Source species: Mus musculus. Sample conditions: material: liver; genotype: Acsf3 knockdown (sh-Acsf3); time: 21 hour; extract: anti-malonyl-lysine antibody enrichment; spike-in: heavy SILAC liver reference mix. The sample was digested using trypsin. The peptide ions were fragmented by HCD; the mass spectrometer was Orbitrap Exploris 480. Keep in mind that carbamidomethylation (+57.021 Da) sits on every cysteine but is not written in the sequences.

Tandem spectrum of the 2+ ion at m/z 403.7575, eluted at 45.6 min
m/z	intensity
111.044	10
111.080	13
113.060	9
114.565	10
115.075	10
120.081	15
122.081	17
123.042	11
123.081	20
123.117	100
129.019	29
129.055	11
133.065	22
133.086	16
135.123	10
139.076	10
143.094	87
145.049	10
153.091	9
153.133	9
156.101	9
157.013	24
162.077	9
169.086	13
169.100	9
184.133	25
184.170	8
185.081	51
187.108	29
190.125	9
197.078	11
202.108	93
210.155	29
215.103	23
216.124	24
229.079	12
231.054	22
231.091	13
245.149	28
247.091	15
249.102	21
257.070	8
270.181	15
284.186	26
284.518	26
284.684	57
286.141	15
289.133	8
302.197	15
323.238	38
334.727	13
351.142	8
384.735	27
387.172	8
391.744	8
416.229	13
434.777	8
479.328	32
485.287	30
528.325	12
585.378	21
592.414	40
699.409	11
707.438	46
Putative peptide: VDLGVLGK[+6.0201]
Estimated confidence: 0.99
Mods: a heavy SILAC label on K8
Molecular formula: C30[13C]6H65N9O11
Theoretical neutral mass: 805.5005 Da
Error: -0.0 ppm
Bonds covered: 6 of 7
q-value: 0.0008
Protein's organism: Mus musculus
Order not fixed by the main ion series: G4-V5
Annotated peaks: [(707.438, "y7"), (592.414, "y6"), (323.238, "y3"), (479.328, "y5"), (210.155, "y2"), (187.108, "a2"), (215.103, "b2"), (135.123, "y1-H2O"), (153.133, "y1")]